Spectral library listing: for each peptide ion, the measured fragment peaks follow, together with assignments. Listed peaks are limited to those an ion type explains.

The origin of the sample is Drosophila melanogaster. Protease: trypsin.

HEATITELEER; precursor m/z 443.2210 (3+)
110.073 46 imm. H
158.095 13 y(1)-NH3
175.121 53 y(1)
197.131 14 int(TI-H2O)
203.106 20 int(TE-CO)
213.090 6 int(TE-H2O)
215.142 14 int(TI)
225.127 5 int(EL-H2O)
231.101 17 int(TE)
239.117 20 a(2)
243.137 10 int(EL)
249.102 11 b(2)-H2O
267.113 75 b(2)
286.154 6 y(2)-H2O
287.140 11 y(2)-NH3
302.137 5 int(EAT)
304.166 75 y(2)
320.140 29 b(3)-H2O
327.169 4 b(6)^2+
338.151 27 b(3)
415.199 14 y(3)-H2O
421.189 83 b(4)-H2O
433.210 73 y(3)
439.200 80 b(4)
524.289 16 a(5)
529.266 4 y(4)-NH3
534.275 25 b(5)-H2O
546.296 100 y(4)
552.285 18 b(5)
635.323 24 b(6)-H2O
653.338 5 b(6)
657.329 24 y(5)-H2O
675.339 61 y(5)
764.363 7 b(7)-H2O
776.387 43 y(6)
782.373 7 b(7)
Estimated confidence: 99%